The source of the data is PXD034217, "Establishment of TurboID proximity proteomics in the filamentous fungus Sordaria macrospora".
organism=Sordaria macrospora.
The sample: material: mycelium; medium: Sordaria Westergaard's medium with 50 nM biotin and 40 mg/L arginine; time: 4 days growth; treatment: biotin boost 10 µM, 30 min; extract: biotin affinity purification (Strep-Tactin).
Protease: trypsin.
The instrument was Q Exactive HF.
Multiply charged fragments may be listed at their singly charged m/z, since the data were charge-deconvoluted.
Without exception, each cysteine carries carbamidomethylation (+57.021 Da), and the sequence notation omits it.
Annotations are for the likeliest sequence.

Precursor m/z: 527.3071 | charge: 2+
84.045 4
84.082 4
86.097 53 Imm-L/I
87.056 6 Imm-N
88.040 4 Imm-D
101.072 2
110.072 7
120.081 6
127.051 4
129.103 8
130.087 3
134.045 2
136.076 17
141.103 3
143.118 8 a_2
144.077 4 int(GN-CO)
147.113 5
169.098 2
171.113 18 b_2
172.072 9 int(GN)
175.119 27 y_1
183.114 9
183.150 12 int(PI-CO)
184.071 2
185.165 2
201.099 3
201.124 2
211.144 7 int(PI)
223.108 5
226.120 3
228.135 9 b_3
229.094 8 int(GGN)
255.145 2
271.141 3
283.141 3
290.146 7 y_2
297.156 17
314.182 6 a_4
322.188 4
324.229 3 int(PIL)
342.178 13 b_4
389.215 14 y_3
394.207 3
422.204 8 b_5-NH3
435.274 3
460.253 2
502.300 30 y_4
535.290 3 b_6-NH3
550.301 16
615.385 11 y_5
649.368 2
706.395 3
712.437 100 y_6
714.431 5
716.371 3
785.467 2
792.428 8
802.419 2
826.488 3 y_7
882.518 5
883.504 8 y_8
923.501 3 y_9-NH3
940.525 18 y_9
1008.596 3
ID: LGGNPILVDR 0.99
PTMs: none
Monoisotopic mass: 1052.5978 Da
Precursor mass error: +1.7 ppm
Bond coverage: 9 of 9
Source protein: Leukotriene A-4 hydrolase homolog (SMACR_09169, A0A8S9A0X3)
Protein positions: 949-958
Neutral mass: 1052.600 Da
Stretches of unproven order: none